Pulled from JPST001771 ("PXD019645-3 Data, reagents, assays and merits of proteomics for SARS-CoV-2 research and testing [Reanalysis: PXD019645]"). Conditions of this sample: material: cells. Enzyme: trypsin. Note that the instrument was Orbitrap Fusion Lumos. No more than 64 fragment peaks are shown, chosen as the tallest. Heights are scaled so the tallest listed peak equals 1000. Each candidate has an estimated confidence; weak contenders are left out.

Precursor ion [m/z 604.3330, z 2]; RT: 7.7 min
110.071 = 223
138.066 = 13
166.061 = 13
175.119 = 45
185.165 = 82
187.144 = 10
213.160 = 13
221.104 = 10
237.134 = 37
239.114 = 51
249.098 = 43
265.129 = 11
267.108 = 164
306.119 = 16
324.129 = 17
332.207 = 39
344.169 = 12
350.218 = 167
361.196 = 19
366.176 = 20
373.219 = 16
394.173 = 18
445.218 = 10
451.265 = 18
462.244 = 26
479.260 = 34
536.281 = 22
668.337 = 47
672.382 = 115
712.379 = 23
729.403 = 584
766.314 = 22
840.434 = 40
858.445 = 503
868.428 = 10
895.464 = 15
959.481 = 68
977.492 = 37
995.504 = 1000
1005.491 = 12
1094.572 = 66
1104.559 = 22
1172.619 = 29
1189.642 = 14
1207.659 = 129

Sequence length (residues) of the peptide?
10 amino acid residues.

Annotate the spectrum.
175.119,y1 +R
361.196,y2 +W
462.244,y3 +T
672.382,y5 +PL
729.403,y6 +G
858.445,y7 +E
995.504,y8 +H
1094.572,y9 +V
213.160,b2 +LV
350.218,b3 +H
479.260,b4 +E
536.281,b5 +G
344.169,y2-NH3
445.218,y3-NH3
712.379,y6-NH3
840.434,y7-H2O
977.492,y8-H2O
332.207,b3-H2O
185.165,a2
451.265,a4
1207.659,parent
237.134,internal-VH
239.114,internal-HE-CO
249.098,internal-HE-H2O
267.108,internal-HE
306.119,internal-HEG-H2O
324.129,internal-HEG
366.176,internal-VHE
110.071,immonium H

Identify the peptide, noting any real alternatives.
{"LVHEGPLTWR": "99%"}

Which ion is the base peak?
The peak at m/z 995.504 is assigned to y8, which represents the last 8 residues (HEGPLTWR), charge 1+.

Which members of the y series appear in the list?
y1, y2, y3, y5, y6, y7, y8 and y9.

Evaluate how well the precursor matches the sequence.
Taking 604.3327 as the calculated m/z, the error equals +0.4 ppm.